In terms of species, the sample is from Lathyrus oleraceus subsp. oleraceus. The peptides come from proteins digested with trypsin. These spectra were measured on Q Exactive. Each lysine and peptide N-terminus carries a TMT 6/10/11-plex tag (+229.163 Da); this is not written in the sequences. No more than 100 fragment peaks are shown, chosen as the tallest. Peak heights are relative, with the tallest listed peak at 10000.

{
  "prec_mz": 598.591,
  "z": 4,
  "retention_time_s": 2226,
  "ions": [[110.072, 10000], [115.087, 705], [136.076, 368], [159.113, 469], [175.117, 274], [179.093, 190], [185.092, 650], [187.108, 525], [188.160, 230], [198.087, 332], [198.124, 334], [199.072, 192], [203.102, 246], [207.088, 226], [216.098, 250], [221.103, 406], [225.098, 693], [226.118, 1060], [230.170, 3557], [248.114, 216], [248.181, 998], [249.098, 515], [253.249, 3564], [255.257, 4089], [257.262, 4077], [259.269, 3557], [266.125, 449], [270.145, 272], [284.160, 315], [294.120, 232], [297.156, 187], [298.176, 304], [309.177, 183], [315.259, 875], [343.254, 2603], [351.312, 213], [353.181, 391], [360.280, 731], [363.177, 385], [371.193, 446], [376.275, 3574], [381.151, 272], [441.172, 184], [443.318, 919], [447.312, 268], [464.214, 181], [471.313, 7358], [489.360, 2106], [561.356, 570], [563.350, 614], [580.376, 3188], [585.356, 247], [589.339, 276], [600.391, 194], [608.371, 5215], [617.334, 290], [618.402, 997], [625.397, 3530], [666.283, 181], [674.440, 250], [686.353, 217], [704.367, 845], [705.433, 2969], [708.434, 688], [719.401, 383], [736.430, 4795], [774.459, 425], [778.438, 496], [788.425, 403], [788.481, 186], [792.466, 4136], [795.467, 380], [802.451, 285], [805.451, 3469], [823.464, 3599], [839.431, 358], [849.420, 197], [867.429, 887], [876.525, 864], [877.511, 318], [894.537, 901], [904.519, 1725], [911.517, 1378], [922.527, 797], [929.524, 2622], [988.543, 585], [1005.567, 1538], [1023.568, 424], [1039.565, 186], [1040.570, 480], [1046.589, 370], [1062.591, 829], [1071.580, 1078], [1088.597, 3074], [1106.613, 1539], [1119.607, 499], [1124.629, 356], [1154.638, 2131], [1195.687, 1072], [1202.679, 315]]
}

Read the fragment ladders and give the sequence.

Taking the precursor at m/z 598.591 with its charge of 4+, we get a neutral mass of 2390.335 Da.

y series, C-terminal end first, starting from the mass of water plus a proton (19.018):
y1 376.275: +357.257 = K(+229.16)
y2 489.360: +113.085 = L/I
y3 618.402: +129.042 = E
y4 705.433: +87.031 = S
y5 792.466: +87.033 = S
y6 929.524: +137.058 = H
y8 1154.638: +225.114 = a gap that fits P + Q (order open)
Delta (MH+ - last y): 1236.70 = a gap of unknown composition

b ladder (N-terminus first), start = proton (1.007):
b1 343.254: +342.247 = L/I with the terminal +229.16
b2 471.313: +128.059 = Q
b3 608.371: +137.058 = H
b4 736.430: +128.059 = Q
b5 823.464: +87.034 = S
b6 922.527: +99.063 = V
b8 1124.629: +202.102 = tentatively T + T

Given the precursor mass, the b ion at 1124.629 and the y ion at 1154.638 break bonds that are 113.08 apart: L/I

Combined: LQHQSV<202.102>L<225.114>HSSELK. These steps give only the mass of each gap. Any L could be I.

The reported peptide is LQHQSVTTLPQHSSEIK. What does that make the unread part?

- TT: calculated 202.095, observed 202.102
- PQ: calculated 225.111, observed 225.114
Whole peptide: calculated 2390.332 Da, measured 2390.335.

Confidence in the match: 99%
Peak identities: imm(H) = 110.072; int. SV-CO = 159.113; int. TT-H2O = 185.092; int. SV = 187.108; int. QS-H2O = 198.087; int. PQ-CO = 198.124; int. TT = 203.102; int. HS-H2O = 207.088; int. QS = 216.098; int. HS = 225.098; int. PQ = 226.118; tag ion = 230.170; int. QH = 266.125; a1 = 315.259; b1 = 343.254; int. PQH = 363.177; y1 = 376.275; int. HSSE = 441.172; a2 = 443.318; b2 = 471.313; y2 = 489.360; a3 = 580.376; y3-H2O = 600.391; b3 = 608.371; y3 = 618.402; int. PQHSSE = 666.283; y4 = 705.433; a4 = 708.434; b4-NH3 = 719.401; b4 = 736.430; y5-H2O = 774.459; y5 = 792.466; a5 = 795.467; b5-H2O = 805.451; b5 = 823.464; a6 = 894.537; b6-H2O = 904.519; y6-H2O = 911.517; b6 = 922.527; y6 = 929.524; b7-H2O = 1005.567; y7-H2O = 1039.565; b8-H2O = 1106.613; b8 = 1124.629; y8 = 1154.638